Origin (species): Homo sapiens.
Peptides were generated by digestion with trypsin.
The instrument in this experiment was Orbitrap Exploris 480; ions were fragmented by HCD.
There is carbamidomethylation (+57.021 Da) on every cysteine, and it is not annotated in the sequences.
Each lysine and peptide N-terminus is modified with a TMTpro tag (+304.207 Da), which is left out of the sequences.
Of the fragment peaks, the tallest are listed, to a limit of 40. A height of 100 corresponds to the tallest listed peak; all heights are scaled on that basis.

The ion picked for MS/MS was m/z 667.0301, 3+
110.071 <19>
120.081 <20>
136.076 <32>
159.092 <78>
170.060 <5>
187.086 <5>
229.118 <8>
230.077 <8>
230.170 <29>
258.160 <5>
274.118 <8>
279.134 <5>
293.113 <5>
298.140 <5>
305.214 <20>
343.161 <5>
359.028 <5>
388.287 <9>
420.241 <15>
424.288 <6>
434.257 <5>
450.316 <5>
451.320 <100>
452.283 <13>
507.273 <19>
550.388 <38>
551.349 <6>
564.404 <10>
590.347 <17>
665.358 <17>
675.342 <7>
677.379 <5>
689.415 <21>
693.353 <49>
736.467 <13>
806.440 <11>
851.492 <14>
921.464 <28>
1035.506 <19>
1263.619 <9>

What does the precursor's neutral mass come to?
(m/z − 1.00728) × 3 = 1998.068 Da.

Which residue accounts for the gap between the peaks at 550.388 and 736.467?
With a residue mass of 186.079, tryptophan (W) matches the gap of 186.079.

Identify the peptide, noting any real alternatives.
DSWLDNIDWVK (confidence 99%)

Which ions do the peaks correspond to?
451.320 [y1], 550.388 [y2], 736.467 [y3], 851.492 [y4], 420.241 [b1], 507.273 [b2], 693.353 [b3], 806.440 [b4], 921.464 [b5], 1035.506 [b6], 1263.619 [b8], 675.342 [b3-H2O], 665.358 [a3], 229.118 [int(LD)], 230.077 [int(DN)], 274.118 [int(SW)], 343.161 [int(LDN)], 159.092 [Imm-W], 305.214 [whole tag]

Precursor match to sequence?
Calculated m/z 667.0309 implies an error of -1.2 ppm.

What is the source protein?
CD2 antigen cytoplasmic tail-binding protein 2 (CD2BP2, O95400), residues 117 to 127.